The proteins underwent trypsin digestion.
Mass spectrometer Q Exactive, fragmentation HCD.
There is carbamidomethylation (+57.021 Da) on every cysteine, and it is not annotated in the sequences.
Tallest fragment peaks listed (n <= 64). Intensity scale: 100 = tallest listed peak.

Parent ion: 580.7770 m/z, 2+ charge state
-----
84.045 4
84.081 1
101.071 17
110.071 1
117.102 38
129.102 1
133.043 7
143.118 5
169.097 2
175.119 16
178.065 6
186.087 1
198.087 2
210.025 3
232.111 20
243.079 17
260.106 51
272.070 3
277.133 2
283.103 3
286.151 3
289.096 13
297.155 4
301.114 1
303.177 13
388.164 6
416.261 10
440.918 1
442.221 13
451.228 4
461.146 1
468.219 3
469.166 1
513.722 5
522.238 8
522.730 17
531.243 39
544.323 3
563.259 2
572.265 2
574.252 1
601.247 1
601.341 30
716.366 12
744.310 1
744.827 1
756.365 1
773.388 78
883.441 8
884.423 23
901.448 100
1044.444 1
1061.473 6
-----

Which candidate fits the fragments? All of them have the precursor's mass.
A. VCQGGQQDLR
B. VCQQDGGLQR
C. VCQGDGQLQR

C

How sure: secure, 99%
Labelled peaks: 84.045: Q-NH3 immonium; 101.071: Q immonium; 133.043: C(cam) immonium; 175.119: y1; 186.087: internal QG; 232.111: a2; 260.106: b2; 286.151: y2-NH3; 289.096: internal CQ; 301.114: internal QGD; 303.177: y2; 388.164: b3; 416.261: y3; 442.221: y8-H2O++; 451.228: y8++; 461.146: internal CQGD; 522.238: y9-H2O++; 522.730: y9-NH3++; 531.243: y9++; 544.323: y4; 572.265: p-NH3++; 601.341: y5; 716.366: y6; 756.365: y7-NH3; 773.388: y7; 883.441: y8-H2O; 884.423: y8-NH3; 901.448: y8; 1044.444: y9-NH3; 1061.473: y9